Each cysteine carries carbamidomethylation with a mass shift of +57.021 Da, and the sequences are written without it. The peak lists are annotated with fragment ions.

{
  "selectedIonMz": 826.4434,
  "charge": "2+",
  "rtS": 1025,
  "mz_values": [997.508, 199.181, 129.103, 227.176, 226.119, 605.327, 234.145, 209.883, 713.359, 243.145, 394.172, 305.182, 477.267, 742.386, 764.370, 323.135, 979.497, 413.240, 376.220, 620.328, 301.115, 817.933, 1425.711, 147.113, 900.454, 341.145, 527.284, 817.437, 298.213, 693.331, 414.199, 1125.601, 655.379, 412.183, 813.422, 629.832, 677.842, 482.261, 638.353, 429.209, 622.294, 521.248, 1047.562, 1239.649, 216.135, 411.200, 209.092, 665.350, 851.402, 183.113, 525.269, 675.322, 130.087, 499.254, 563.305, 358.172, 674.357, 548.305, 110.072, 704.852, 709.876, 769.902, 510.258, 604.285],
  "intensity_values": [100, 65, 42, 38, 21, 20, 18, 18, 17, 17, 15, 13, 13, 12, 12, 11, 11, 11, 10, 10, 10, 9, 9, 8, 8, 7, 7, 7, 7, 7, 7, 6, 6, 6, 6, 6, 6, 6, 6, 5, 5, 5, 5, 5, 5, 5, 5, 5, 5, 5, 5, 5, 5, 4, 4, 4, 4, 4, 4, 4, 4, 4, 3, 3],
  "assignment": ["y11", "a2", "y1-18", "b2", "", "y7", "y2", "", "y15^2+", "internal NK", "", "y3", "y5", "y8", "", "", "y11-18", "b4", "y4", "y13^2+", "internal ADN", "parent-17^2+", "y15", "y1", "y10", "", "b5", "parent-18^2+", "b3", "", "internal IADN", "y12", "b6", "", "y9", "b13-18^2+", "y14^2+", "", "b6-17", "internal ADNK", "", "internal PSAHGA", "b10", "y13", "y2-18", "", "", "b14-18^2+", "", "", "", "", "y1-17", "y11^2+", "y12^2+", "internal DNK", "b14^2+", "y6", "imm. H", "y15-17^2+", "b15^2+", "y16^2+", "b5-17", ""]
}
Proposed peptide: LIADNKPSAHGATAASK
How sure: firm
Modifications: none; Mass error: +2.0 ppm; Explained intensity: 80%; Backbone bonds with an ion: 16 of 16; Neutral mass: 1650.872 Da

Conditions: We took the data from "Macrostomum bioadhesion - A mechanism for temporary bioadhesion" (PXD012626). Sample origin: Macrostomum lignano. Experimental condition: strain: DV1; material: tail tissue; extract: deglycosylated. Enzyme used for proteolysis: trypsin. The fragmentation method was HCD, and the measurements were made on Q Exactive.